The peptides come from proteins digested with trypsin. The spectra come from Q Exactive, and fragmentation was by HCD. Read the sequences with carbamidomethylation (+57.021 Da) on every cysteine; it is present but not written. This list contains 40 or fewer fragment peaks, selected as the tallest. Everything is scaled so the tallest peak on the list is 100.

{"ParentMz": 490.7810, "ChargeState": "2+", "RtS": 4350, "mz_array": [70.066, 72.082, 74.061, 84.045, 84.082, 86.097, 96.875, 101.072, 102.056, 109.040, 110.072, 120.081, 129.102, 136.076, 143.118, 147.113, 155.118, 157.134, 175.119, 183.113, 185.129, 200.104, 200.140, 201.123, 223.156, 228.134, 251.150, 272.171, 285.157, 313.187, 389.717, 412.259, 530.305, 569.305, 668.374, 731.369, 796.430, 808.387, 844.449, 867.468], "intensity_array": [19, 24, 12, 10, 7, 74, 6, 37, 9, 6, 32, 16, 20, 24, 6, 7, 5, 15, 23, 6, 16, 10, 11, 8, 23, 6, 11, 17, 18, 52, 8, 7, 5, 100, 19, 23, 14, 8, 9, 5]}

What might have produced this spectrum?
1) IAQVPAEPR (0.99)

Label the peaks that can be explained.
- imm P, 70.066
- imm V, 72.082
- imm E-H2O, 84.045
- imm L/I, 86.097
- imm Q, 101.072
- imm E, 102.056
- a2, 157.134
- y1, 175.119
- b2, 185.129
- internal AQ, 200.104
- internal QV-CO, 200.140
- internal QV, 228.134
- y2, 272.171
- y5++, 285.157
- b3, 313.187
- y7-H2O++, 389.717
- b4, 412.259
- y5, 569.305
- y6, 668.374
- y7, 796.430
- y8, 867.468

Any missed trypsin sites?
No.

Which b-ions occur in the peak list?
b2, b3 and b4.